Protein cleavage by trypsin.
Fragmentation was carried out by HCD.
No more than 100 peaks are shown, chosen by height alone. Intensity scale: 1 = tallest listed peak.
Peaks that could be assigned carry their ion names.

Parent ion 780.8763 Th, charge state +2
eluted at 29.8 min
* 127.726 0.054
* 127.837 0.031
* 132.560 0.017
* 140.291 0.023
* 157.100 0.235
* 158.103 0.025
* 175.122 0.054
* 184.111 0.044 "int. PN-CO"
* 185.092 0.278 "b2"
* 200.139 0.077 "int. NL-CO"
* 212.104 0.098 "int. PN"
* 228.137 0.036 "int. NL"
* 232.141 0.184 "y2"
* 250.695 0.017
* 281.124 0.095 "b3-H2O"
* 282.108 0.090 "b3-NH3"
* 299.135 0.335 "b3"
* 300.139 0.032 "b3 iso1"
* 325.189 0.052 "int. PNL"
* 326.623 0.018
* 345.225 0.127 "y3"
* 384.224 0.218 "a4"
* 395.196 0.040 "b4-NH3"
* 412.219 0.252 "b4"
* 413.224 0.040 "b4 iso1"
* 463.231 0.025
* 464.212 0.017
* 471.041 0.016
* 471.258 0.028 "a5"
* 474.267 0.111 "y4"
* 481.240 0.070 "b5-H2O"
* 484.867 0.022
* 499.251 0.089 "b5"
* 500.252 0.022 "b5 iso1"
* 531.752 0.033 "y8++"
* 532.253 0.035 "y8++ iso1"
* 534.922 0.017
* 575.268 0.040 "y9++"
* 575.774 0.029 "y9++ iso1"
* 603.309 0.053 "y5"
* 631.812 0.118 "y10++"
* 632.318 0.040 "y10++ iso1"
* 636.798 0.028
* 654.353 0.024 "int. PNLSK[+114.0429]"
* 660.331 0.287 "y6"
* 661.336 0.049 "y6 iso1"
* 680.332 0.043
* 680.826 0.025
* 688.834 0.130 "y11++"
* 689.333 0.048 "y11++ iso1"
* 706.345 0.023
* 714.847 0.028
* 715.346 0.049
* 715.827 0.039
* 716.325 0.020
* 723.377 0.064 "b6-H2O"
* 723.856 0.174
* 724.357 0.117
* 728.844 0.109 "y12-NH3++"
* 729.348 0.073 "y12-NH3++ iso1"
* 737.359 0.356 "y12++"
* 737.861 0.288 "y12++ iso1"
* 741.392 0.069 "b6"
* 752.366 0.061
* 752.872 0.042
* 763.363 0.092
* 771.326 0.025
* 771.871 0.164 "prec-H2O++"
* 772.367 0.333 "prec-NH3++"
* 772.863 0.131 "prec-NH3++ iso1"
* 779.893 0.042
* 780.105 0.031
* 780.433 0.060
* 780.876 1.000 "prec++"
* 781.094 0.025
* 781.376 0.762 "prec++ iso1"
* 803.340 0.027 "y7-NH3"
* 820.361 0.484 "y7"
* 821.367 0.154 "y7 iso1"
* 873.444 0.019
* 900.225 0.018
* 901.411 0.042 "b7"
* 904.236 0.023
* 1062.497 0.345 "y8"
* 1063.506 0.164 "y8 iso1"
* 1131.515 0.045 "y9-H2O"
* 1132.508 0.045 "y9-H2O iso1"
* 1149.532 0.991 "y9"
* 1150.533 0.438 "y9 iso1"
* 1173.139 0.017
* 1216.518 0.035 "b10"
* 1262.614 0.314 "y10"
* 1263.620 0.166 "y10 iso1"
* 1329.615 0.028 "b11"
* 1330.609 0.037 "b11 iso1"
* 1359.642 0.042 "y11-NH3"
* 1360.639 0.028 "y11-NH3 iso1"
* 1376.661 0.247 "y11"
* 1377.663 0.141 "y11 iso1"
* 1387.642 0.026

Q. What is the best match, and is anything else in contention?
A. SPNLSK[+114.0429]C[+57.0215]GEELGR [confident, 99%]

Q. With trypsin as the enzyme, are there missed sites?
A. Missed cleavages: none.